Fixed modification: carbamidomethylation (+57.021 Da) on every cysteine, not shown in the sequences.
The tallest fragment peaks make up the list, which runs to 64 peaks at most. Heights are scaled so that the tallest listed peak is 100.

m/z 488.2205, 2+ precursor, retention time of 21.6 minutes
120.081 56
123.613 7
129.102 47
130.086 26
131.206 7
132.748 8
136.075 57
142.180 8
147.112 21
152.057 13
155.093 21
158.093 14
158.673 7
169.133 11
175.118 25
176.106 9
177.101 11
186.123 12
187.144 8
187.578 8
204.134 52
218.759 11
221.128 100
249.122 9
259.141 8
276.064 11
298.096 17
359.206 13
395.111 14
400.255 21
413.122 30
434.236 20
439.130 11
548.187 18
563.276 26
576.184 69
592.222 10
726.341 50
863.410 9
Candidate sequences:
1. HCDYPVGK 0.99
PTMs: only the fixed ones
Elemental formula: C42H62N12O13S
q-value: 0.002
From protein: Putative Dopamine beta-hydroxylase (PROFUN_03066, A0A2P6NQ51)
Species: Planoprotostelium fungivorum
Residues the ladder does not order: H1-C2, P5-V6
Fragment assignments:
129.102,y1-H2O
130.086,y1-NH3
136.075,Y immonium
147.112,y1
186.123,y2-H2O
204.134,y2
298.096,b2
395.111,b3-H2O
400.255,y4
413.122,b3
439.130,CDY internal
548.187,a4
576.184,b4

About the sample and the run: Species listed for the study: Lodderomyces parapsilosis and Planoprotostelium fungivorum. Sample conditions: material: amoeba trophozoite cytoplasmic granules; medium: 2 mM phosphate buffer with Candida parapsilosis as food; extract: 2% acetic acid extract of membrane pellet, 10 kDa concentrated. Proteins were subjected to digestion with trypsin. Instrument: Q Exactive HF.